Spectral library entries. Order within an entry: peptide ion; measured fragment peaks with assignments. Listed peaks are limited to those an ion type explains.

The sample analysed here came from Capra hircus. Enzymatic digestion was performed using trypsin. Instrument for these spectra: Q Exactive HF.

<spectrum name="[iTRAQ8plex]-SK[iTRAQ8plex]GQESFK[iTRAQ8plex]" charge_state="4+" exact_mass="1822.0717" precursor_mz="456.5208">
<mass_to_charge>101.071 102.055 299.693 305.207 392.240 403.767 412.771 441.282 451.313 505.311 569.831 598.381 604.341 685.415</mass_to_charge>
<h>18.2 27.9 8.8 35.9 24.5 11.6 61.8 49.0 100.0 49.5 17.6 30.3 14.2 16.8</h>
<assignment>"imm. Q" "imm. E" "y2^2" "whole tag" "b1" "b2-18^2" "b2^2" "b3^2" "y1" "b4^2" "b5^2" "y2" "b6-18^2" "y3"</assignment>
</spectrum>
Assignment confidence: confident, 99%

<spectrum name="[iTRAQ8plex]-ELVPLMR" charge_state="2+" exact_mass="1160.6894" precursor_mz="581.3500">
<mass_to_charge>104.053 112.087 158.093 175.119 183.149 211.144 258.651 289.133 306.159 342.185 402.217 406.256 419.245 434.251 498.289 499.270 516.296 519.340 547.335 598.337 615.364 618.409 628.396 646.404 728.449 856.542</mass_to_charge>
<h>15.0 12.1 19.0 100.0 27.4 45.6 5.8 38.6 12.3 14.0 10.2 9.1 5.1 93.3 7.2 68.9 91.1 16.3 77.8 5.8 27.8 12.6 5.8 71.6 62.5 8.4</h>
<assignment>"imm. M" "imm. R-17" "y1-17" "y1" "int. PL-28" "int. PL" "y4^2" "y2-17" "y2" "int. PLM" "y3-17" "a1" "y3" "b1" "y4-18" "y4-17" "y4" "a2" "b2" "y5-17" "y5" "a3" "b3-18" "b3" "y6" "b5"</assignment>
</spectrum>
Assignment confidence: confident, 99%

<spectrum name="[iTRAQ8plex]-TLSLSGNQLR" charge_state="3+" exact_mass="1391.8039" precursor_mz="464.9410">
<mass_to_charge>101.071 158.092 172.071 173.129 175.119 201.123 259.103 271.173 288.203 300.130 378.267 399.238 406.258 416.265 491.349 501.329 519.338 530.305 587.326 588.360 606.373 674.358 787.442 874.477</mass_to_charge>
<h>11.5 13.5 8.6 31.1 43.3 7.0 8.9 9.6 8.5 7.3 5.4 6.1 44.6 11.0 9.5 11.3 27.3 17.7 38.8 65.4 22.2 100.0 11.2 14.9</h>
<assignment>"imm. Q" "y1-17" "int. GN" "int. LS-28" "y1" "int. LS" "int. SGN" "y2-17" "y2" "int. GNQ" "a1" "y3-17" "b1" "y3" "a2" "b2-18" "b2" "y4" "y5" "b3-18" "b3" "y6" "y7" "y8"</assignment>
</spectrum>
Assignment confidence: confident, 99%

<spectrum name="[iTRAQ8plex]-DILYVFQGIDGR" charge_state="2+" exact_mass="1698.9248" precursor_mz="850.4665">
<mass_to_charge>136.076 158.093 175.119 232.141 330.147 420.236 533.320 646.407 792.395 809.470 891.464 908.540 1037.581 1054.545 1167.624 1280.692</mass_to_charge>
<h>24.3 10.5 17.6 69.9 9.4 100.0 29.0 35.7 13.5 18.6 13.3 10.8 10.9 25.2 16.6 25.7</h>
<assignment>"imm. Y" "y1-17" "y1" "y2" "y3-17" "b1" "b2" "b3" "y7" "b4" "y8" "b5" "b6-18" "y9" "y10" "y11"</assignment>
</spectrum>
Assignment confidence: confident, 99%

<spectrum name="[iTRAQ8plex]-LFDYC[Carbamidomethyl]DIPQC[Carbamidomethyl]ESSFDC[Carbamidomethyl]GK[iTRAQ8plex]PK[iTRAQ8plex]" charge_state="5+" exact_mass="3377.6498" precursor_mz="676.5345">
<mass_to_charge>102.055 133.043 136.076 198.124 226.119 263.103 272.070 274.687 276.065 290.081 386.149 390.301 418.293 439.129 451.318 490.327 515.193 519.348 537.367 548.368 565.361 599.362 650.356 656.877 680.389 716.691 815.459 817.445 843.455 961.978 1118.510 1231.594</mass_to_charge>
<h>10.8 42.1 97.3 20.2 49.9 15.6 6.3 30.0 31.0 8.9 18.5 8.5 78.3 13.6 28.2 7.9 12.9 9.6 9.2 99.9 24.6 25.7 7.3 17.5 100.0 6.9 6.6 11.6 22.3 9.4 57.4 10.3</h>
<assignment>"imm. E" "imm. C(cam)" "imm. Y" "int. PQ-28" "int. PQ" "int. FD" "int. C[Carbamidomethyl]E-18" "y2^2" "int. C[Carbamidomethyl]D" "int. C[Carbamidomethyl]E" "int. PQC[Carbamidomethyl]" "a1" "b1" "int. DYC[Carbamidomethyl]" "y1" "int. GK[iTRAQ8plex]" "int. PQC[Carbamidomethyl]E" "y4^2" "a2" "y2" "b2" "y5^2" "int. C[Carbamidomethyl]GK[iTRAQ8plex]" "y6^2" "b3" "y13^3" "a4" "y9^2" "b4" "y11^2" "b6" "b7"</assignment>
</spectrum>
Assignment confidence: confident, 99%